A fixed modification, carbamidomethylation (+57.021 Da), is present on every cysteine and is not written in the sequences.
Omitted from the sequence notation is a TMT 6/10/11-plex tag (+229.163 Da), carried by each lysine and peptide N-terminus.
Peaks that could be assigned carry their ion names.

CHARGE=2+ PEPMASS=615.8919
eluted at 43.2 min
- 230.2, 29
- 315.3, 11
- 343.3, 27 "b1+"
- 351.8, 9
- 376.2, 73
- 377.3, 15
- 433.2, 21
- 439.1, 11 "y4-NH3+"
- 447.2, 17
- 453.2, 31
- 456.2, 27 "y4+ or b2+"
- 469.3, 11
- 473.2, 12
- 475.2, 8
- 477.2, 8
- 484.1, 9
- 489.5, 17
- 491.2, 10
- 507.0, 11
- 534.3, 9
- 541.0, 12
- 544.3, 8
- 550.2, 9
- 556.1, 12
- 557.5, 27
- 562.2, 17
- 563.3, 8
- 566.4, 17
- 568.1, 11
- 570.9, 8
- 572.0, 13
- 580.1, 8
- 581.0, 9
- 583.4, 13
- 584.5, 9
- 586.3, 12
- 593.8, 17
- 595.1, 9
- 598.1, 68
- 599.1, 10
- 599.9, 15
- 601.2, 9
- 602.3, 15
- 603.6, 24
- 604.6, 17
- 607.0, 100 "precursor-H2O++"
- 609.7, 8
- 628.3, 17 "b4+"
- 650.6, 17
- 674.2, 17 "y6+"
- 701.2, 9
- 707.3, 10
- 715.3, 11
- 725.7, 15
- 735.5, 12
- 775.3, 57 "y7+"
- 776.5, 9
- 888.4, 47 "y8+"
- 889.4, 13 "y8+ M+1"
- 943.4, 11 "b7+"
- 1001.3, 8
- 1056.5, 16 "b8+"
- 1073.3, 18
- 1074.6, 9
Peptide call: ILTAFPALR (99%)
Monoisotopic mass: 1229.7699 Da
Precursor mass error: -0.5 ppm
Share of listed intensity explained: 30%
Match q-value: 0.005
From protein: Gem-associated protein 4 (GEMIN4, P57678)
Residues: 581-589
Organism: Homo sapiens
Neutral mass: 1229.769 Da
Peptide ends: one end was not made by the enzyme
Order taken from the database: F5-A7

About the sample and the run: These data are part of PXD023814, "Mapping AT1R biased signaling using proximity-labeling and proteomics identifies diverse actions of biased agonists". Sample from Homo sapiens. Recorded for this sample: material: cells (streptavidin-enriched proximity-labeled proteins); genotype: doxycycline-inducible AT1R-APEX overexpression; extract: biotin-streptavidin enrichment; method: TMT multiplexed labeling, Orbitrap. Proteolysis: trypsin. The data were collected using CID fragmentation. MS2 resolution: low (0.5 m/z tolerance).